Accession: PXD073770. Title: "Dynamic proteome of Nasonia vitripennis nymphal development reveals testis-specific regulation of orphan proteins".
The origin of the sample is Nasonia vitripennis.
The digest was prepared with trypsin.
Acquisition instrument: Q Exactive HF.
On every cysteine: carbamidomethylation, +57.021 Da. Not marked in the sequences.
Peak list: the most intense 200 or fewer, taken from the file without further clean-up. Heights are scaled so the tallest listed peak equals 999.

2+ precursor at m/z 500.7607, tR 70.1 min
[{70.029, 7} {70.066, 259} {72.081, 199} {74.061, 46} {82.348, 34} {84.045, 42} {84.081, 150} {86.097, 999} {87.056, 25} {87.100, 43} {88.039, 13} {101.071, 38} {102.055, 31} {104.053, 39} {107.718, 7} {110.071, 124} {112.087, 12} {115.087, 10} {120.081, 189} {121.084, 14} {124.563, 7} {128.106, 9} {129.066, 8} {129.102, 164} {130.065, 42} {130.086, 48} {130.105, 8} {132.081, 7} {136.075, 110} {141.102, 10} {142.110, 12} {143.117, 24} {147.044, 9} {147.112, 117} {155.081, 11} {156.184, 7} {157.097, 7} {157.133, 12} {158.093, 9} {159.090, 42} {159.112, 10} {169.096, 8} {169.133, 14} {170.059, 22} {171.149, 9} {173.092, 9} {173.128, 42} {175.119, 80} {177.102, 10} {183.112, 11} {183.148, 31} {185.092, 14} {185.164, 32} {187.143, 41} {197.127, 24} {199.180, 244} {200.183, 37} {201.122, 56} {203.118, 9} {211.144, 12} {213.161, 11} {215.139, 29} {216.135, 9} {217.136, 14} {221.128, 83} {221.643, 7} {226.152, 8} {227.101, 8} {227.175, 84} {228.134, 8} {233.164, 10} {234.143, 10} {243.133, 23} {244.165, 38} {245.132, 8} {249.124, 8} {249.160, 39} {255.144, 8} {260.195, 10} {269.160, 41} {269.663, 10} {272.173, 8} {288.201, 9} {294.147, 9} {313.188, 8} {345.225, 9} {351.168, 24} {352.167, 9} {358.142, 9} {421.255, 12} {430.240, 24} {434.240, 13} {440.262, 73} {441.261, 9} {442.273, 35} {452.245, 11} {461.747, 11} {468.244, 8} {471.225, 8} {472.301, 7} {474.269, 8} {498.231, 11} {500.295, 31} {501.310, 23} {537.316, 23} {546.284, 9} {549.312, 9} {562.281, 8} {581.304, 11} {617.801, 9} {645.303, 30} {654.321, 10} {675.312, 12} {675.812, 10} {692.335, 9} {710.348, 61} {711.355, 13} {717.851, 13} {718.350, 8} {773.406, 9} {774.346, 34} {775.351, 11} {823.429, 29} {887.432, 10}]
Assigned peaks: 86.097 (imm L/I), 199.180 (a2), 120.081 (imm F), 129.102 (y1-H2O), 84.081 (imm K-NH3), 147.112 (y1), 227.175 (b2), 710.348 (y6-CH4SO), 130.086 (y1-NH3), 87.100 (imm L/I M+1), 84.045 (imm E-H2O), 104.053 (imm M), 200.183 (a2 M+1), 774.346 (y6), 102.055 (imm E), 645.303 (y5), 215.139 (int. LE-CO), 823.429 (y7-CH4SO), 351.168 (y3), 243.133 (int. LE), 121.084 (imm F M+1), 434.240 (y4-CH4SO), 711.355 (y6-CH4SO M+1), 775.351 (y6 M+1), 581.304 (y5-CH4SO), 498.231 (y4), 887.432 (y7), 352.167 (int. FFG), 294.147 (y2), 130.105 (y1-H2O M+1)
Ranked matches:
* ILEFFGM(+15.99)K (confidence 0.99)
Mods: oxidation on M7; Species: Nasonia vitripennis; Neutral mass: 999.507 Da